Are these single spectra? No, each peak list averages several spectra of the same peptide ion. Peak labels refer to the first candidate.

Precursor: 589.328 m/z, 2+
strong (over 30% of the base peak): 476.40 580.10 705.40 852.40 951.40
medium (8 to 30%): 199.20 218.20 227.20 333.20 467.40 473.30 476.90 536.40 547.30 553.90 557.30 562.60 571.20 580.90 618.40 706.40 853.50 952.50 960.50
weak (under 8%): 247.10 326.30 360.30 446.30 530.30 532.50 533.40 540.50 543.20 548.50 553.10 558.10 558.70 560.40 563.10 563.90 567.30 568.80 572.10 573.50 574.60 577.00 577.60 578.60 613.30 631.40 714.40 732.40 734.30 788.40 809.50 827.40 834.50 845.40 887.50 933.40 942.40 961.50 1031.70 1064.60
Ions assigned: a2 (199.20) | y2 (218.20) | b2 (227.20) | b3 (326.30) | y3 (333.20) | y4 (446.30) | y9-H2O++ (467.40) | b4 (473.30) | y9++ (476.40) | y5-NH3 (530.30) | y5 (547.30) | b5 (560.40) | parent-H2O++ (580.10) | b6-H2O (613.30) | y6 (618.40) | b6 (631.40) | y7 (705.40) | y7 13C (706.40) | b7-H2O (714.40) | b7 (732.40) | b8-H2O (827.40) | y8-H2O (834.50) | b8 (845.40) | y8 (852.40) | y8 13C (853.50) | y9-H2O (933.40) | y9 (951.40) | y9 13C (952.50) | b9 (960.50) | b9 13C (961.50) | b10 (1031.70) | y10 (1064.60)
ID: IIVM[+15.9949]SATLDAK
Chance of being right: 0.99
Mods: oxidation on M4; Elemental formula: C51H92N12O17S; Calculated mass: 1176.6424 Da; Explained intensity: 73%; Taxon: Schizosaccharomyces pombe; Order not fixed by the main ion series: none

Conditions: organism=Schizosaccharomyces pombe. Fragmentation type: CID. Fragment m/z values are accurate only to about 0.5.